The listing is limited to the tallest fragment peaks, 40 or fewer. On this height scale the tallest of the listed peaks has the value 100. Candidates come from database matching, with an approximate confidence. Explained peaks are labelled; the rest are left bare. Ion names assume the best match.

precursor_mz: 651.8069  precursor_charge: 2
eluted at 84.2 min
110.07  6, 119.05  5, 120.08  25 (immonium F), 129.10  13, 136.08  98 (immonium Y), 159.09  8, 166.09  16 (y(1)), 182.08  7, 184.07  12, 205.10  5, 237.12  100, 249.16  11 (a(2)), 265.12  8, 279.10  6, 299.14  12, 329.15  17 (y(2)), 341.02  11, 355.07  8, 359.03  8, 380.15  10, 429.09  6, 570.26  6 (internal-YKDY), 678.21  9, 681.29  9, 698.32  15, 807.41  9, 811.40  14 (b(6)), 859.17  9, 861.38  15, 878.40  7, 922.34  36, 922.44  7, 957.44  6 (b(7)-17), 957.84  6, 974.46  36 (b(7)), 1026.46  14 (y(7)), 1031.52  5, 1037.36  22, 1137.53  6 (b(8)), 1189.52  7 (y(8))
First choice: IYKDYQYYF (high)
Formula: C66H83N11O17 | Monoisotopic mass: 1301.5968 Da | Error: +1.8 ppm | Cleavages seen: 5 of 8 | Protein: Macrophage mannose receptor 1 (MRC1, P22897) | Protein's organism: Homo sapiens | Observed mass: 1301.599 Da | Order taken from the database: K3-Q6

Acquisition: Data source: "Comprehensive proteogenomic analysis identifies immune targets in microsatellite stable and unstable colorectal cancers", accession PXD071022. The sample analysed here came from Homo sapiens. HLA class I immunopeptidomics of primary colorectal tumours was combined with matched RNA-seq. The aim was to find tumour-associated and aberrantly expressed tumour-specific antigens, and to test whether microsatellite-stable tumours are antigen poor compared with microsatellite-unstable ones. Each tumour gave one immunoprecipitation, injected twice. Conditions of this sample: material: primary tumor tissue (large intestine); clinical group: colorectal adenocarcinoma; extract: HLA class I peptides (W6/32 immunoprecipitation). The samples were not digested with a protease. Analysis was carried out on Orbitrap Ascend.